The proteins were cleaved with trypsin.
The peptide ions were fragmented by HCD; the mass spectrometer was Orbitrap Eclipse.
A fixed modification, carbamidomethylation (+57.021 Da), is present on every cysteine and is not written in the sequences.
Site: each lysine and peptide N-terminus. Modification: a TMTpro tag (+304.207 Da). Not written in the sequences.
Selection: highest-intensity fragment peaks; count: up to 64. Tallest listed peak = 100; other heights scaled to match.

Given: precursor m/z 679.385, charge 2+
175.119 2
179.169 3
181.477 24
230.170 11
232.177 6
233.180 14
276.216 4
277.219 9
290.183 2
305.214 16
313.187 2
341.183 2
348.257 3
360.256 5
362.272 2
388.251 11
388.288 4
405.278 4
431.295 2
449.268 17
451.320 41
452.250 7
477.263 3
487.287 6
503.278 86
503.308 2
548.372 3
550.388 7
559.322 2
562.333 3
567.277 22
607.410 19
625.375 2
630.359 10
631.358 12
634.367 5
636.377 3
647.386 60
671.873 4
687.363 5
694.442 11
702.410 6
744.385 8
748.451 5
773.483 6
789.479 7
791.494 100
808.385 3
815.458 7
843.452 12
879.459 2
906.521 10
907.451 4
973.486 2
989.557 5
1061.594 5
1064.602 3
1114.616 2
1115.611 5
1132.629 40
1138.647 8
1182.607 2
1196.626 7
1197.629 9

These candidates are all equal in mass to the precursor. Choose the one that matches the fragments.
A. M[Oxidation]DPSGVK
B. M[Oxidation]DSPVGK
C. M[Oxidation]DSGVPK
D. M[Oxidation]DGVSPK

Option: A; peptide: M[Oxidation]DPSGVK.

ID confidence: high, 99%
Labelled peaks:
m/z 305.214: intact tag
m/z 341.183: int. PSGV
m/z 451.320: y1
m/z 452.250: b1
m/z 503.278: b2-CH4SO
m/z 550.388: y2
m/z 567.277: b2
m/z 607.410: y3
m/z 647.386: parent-CH4SO++
m/z 687.363: b4-CH4SO
m/z 694.442: y4
m/z 744.385: b5-CH4SO
m/z 773.483: y5-H2O
m/z 791.494: y5
m/z 808.385: b5
m/z 843.452: b6-CH4SO
m/z 879.459: a6
m/z 906.521: y6
m/z 907.451: b6